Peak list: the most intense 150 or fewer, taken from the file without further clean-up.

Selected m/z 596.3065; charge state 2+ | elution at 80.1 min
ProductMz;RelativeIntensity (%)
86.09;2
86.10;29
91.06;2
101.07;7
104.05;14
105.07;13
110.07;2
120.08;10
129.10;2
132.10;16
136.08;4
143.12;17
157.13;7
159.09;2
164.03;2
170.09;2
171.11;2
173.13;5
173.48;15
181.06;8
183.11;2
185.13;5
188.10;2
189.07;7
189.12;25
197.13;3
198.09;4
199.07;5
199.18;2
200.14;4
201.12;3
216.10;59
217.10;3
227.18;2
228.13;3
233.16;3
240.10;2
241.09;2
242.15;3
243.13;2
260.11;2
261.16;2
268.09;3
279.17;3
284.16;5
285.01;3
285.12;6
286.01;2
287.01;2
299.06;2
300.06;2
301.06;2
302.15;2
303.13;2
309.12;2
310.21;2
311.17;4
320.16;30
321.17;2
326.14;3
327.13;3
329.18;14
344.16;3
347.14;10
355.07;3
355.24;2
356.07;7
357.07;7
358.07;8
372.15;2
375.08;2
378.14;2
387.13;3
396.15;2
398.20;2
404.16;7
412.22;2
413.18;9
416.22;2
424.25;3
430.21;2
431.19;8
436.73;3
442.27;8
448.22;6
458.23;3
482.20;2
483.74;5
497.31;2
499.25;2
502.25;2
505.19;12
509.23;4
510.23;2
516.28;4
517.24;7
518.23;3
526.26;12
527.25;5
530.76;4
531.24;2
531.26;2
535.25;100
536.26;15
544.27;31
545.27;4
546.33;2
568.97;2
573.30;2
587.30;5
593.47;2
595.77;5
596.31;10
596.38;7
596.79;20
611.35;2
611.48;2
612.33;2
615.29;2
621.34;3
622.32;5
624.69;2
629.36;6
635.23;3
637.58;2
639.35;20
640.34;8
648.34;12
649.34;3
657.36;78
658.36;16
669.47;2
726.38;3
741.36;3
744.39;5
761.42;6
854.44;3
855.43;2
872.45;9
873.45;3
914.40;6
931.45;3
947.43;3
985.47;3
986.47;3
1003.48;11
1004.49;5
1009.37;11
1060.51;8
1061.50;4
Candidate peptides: {"SQSQLISQMGI": "99%"}
Formula: C49H86N14O18S | Calculated monoisotopic mass: 1190.5965 Da | Precursor mass error: +1.6 ppm | Share of listed intensity explained: 68% | Cleavages seen: 9 of 10 | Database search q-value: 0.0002 | Organism: Homo sapiens | Order not fixed by the main ion series: S1-Q2
Peak labels:
mz,ion
86.10,Imm-L/I
101.07,Imm-Q
104.05,Imm-M
132.10,y1
171.11,y2-H2O
173.13,int IS-CO
183.11,int IS-H2O
188.10,a2
189.07,int MG
189.12,y2
198.09,b2-H2O
199.07,b2-NH3
199.18,int LI-CO
201.12,int IS
216.10,b2
217.10,b2 M+1
227.18,int LI
242.15,int QL
260.11,int QM
285.12,b3-H2O
303.13,b3
311.17,int SQL-H2O
320.16,y3
321.17,y3 M+1
326.14,int QSQ-H2O
329.18,int SQL
344.16,int QSQ
347.14,int SQM
355.24,int QLI
404.16,int SQMG
413.18,b4-H2O
430.21,y4-H2O
431.19,b4
442.27,int SQLI
448.22,y4
516.28,a5
517.24,y5-H2O
518.23,y5-NH3
526.26,b5-H2O
527.25,b5-NH3
535.25,y5
536.26,y5 M+1
544.27,b5
545.27,b5 M+1
587.30,prec-H2O++
596.31,prec++
629.36,a6
639.35,b6-H2O
648.34,y6
649.34,y6 M+1
657.36,b6
658.36,b6 M+1
726.38,b7-H2O
744.39,b7
761.42,y7
854.44,b8-H2O
872.45,b8
873.45,b8 M+1
985.47,b9-H2O
986.47,b9-H2O M+1
1003.48,b9
1004.49,b9 M+1
1060.51,b10
1061.50,b10 M+1

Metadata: Sample origin: Homo sapiens. The sample: run type: fraction series; strain: SK-N-MC expressing HLA-A*02:01; material: cells; health: Ewing sarcoma; treatment: interferon gamma; dose: 100 IU/mL; time: 24 h; extract: HLA class I peptides (bb7.2 immunoprecipitation); fraction: 2. No protease was used to prepare these peptides. Setup: Orbitrap Fusion, HCD.